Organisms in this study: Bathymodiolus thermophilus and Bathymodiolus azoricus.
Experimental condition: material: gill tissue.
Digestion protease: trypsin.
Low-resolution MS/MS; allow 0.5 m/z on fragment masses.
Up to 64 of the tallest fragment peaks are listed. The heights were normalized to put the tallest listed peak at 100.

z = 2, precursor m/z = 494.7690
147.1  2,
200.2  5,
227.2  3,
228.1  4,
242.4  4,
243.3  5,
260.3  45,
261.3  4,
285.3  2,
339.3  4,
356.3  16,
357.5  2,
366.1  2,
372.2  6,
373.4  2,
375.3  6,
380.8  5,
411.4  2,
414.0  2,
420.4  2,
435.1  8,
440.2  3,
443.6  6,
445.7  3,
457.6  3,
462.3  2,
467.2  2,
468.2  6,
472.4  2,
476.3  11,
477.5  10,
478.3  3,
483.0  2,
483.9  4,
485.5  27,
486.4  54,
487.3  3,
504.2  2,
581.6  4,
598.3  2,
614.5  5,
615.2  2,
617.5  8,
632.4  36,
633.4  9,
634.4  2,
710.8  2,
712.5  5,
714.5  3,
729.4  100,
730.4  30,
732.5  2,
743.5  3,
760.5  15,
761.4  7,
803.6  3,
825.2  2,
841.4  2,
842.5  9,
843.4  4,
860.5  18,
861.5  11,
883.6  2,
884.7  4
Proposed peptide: KGADIEDLK
Reliability: 99%
Elemental formula: C42H73N11O16
Precursor error: -0.2 ppm
Intensity explained: 49%
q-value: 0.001
Order not shown by the fragments: I5-E6
Peak labels: 147.1 y1, 242.4 y2-H2O, 260.3 y2, 356.3 b7-H2O²⁺, 372.2 b4, 373.4 b4+i, 375.3 y3, 467.2 b5-H2O, 468.2 b5-NH3, 614.5 b6, 617.5 y5, 714.5 y6-H2O, 729.4 b7, 730.4 b7+i, 732.5 y6, 803.6 y7, 842.5 b8, 860.5 y8, 861.5 y8+i